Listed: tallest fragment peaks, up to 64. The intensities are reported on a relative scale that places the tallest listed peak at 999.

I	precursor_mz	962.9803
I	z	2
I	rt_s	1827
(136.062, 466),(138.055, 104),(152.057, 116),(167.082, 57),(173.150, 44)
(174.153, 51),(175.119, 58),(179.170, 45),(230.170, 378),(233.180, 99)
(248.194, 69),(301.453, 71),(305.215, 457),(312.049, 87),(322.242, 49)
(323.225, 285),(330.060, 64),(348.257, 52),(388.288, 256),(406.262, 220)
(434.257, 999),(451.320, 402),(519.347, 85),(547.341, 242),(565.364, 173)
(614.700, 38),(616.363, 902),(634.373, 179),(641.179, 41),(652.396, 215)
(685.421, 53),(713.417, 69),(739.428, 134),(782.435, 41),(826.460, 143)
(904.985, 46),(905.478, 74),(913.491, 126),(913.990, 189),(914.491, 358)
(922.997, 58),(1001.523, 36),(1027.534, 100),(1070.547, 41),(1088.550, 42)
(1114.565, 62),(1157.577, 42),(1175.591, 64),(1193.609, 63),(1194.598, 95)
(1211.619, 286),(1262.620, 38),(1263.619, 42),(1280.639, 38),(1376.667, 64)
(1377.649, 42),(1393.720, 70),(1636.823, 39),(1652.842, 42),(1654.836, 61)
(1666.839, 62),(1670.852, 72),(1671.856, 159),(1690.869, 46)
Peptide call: (+304.21)-ELS(+79.97)PSNSSSSNK(+304.21), 0.98
Modifications: a TMTpro tag on the N-terminus, phosphorylation on S3 and a TMTpro tag on K12
Molecular formula: C64[13C]14H132N17[15N]4O32P
Intensity explained: 62%
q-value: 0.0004
Source protein: Zinc finger protein 318 (Znf318, Q99PP2)
Location: 1036-1047
Species: Mus musculus
Neutral mass: 1923.946 Da
Order not shown by the fragments: none
Fragment ions: 434.26 is b1, 616.36 is b3-H3PO4, 305.22 is cleaved tag, 451.32 is y1, 914.49 is b6-H3PO4, 1211.62 is y9, 547.34 is b2, 406.26 is a1, 652.40 is y3, 913.99 is parent-H3PO4^2, 565.36 is y2, 826.46 is y5, 739.43 is y4, 913.49 is y6, 1027.53 is y7, 1194.60 is y9-NH3, 519.35 is a2, 1393.72 is y11-H3PO4, 713.42 is b4-H3PO4, 1376.67 is b11-H3PO4, 1175.59 is b9-H3PO4, 1193.61 is y9-H2O, 1114.57 is y8, 1088.55 is b8-H3PO4, 1263.62 is b10-H3PO4 13C, 1280.64 is y10-H3PO4, 1262.62 is b10-H3PO4, 1001.52 is b7-H3PO4

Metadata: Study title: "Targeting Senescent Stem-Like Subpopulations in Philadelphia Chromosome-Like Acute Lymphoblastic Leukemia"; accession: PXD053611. The sample material stems from Mus musculus. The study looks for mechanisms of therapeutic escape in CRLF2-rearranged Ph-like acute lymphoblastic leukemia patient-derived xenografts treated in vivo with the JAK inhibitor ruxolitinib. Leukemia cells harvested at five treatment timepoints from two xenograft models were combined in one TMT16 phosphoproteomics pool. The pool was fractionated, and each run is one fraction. The sample: run type: fraction series; material: leukemia cells from xenograft; health: CRLF2-rearranged Ph-like B-cell acute lymphoblastic leukemia; treatment: ruxolitinib in vivo; extract: TiO2 phosphopeptide enrichment; mixed channels: ruxolitinib 0, 3, 7, 28, 56 days in two xenograft models; fraction: 17. The sample was digested using trypsin. Run on Q Exactive HF, fragmented with HCD.